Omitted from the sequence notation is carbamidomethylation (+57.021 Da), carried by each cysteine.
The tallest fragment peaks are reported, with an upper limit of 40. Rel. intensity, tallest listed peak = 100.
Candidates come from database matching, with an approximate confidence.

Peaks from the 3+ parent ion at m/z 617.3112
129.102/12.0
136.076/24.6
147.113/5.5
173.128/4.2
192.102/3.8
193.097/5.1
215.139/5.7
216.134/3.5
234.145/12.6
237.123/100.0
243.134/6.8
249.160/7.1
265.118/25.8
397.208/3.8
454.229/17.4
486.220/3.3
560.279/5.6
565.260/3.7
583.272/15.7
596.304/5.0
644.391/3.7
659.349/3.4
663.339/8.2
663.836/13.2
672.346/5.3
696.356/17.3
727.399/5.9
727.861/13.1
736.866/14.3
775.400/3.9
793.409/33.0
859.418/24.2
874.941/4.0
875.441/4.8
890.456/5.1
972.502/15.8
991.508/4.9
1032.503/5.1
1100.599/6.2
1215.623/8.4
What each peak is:
y1 +K: 147.113
y2 +S: 234.145
y3 +Y: 397.208
y4 +G: 454.229
y5 +E: 583.272
y6 +L: 696.356
y7 +Y: 859.418
y8 +L: 972.502
y9 +K: 1100.599
y10 +D: 1215.623
y11^2 +Q: 672.346
y12^2 +E: 736.866
y13^2 +I: 793.409
y14^2 +Y: 874.941
b2 +TY: 265.118
b8: 991.508
y1-H2O: 129.102
y2-H2O: 216.134
y5-H2O: 565.260
y11-H2O^2: 663.339
y11-NH3^2: 663.836
y12-H2O^2: 727.861
a2: 237.123
IE-CO internal: 215.139
IE internal: 243.134
IEQD internal: 486.220
immonium Y: 136.076
y14^2 iso1: 875.441
Candidate peptides: {"TYIEQDKLYLEGYSK": 0.99}
PTMs: none | Molecular formula: C85H128N18O28 | Calculated mass: 1848.9145 Da | Cleavages seen: 14 of 14 | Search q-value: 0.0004 | Neutral mass: 1848.912 Da | Order taken from the database: none

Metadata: Digestion protease: trypsin. Measured on Q Exactive (HCD).